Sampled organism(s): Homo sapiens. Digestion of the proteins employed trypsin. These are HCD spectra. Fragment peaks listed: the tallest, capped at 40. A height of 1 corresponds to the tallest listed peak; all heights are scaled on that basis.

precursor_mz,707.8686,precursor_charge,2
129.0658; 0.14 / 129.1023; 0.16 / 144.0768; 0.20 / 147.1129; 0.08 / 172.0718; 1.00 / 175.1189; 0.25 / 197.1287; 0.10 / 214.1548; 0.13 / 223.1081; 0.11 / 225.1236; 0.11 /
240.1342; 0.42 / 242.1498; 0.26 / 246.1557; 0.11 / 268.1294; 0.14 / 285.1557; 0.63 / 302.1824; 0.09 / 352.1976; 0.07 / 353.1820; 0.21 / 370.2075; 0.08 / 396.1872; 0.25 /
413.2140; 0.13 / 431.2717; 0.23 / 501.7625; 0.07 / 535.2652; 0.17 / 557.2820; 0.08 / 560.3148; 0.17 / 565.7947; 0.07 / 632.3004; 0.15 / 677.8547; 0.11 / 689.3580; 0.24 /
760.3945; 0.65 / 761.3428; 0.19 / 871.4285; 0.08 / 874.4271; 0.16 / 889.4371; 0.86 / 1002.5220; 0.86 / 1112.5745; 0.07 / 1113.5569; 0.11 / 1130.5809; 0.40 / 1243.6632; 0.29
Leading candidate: (+43.01)-QLQLEAEEQRK
Probability correct: 99%
Could also be: none found
PTMs: carbamylation on the N-terminus; Formula: C58H99N19O22; Calculated mass: 1413.7212 Da; Precursor mass error: +1.0 ppm; Backbone bonds with an ion: 9 of 10; Protein match: Leucine-rich repeat-containing protein 47 (LRRC47, Q8N1G4); Position in protein: 415-425
Annotated peaks:
129.0658; 0.14 "?" / 129.1023; 0.16 "y1-H2O" / 144.0768; 0.20 "a1" / 147.1129; 0.08 "y1" / 172.0718; 1.00 "b1" / 175.1189; 0.25 "?" / 197.1287; 0.10 "?" / 214.1548; 0.13 "internal LQ-CO" / 223.1081; 0.11 "?" / 225.1236; 0.11 "?" /
240.1342; 0.42 "?" / 242.1498; 0.26 "internal LQ" / 246.1557; 0.11 "?" / 268.1294; 0.14 "b2-NH3" / 285.1557; 0.63 "b2" / 302.1824; 0.09 "?" / 352.1976; 0.07 "?" / 353.1820; 0.21 "?" / 370.2075; 0.08 "?" / 396.1872; 0.25 "b3-NH3" /
413.2140; 0.13 "b3" / 431.2717; 0.23 "y3" / 501.7625; 0.07 "y8²⁺" / 535.2652; 0.17 "?" / 557.2820; 0.08 "y9-NH3²⁺" / 560.3148; 0.17 "y4" / 565.7947; 0.07 "y9²⁺" / 632.3004; 0.15 "?" / 677.8547; 0.11 "?" / 689.3580; 0.24 "y5" /
760.3945; 0.65 "y6" / 761.3428; 0.19 "?" / 871.4285; 0.08 "y7-H2O" / 874.4271; 0.16 "?" / 889.4371; 0.86 "y7" / 1002.5220; 0.86 "y8" / 1112.5745; 0.07 "y9-H2O" / 1113.5569; 0.11 "y9-NH3" / 1130.5809; 0.40 "y9" / 1243.6632; 0.29 "y10"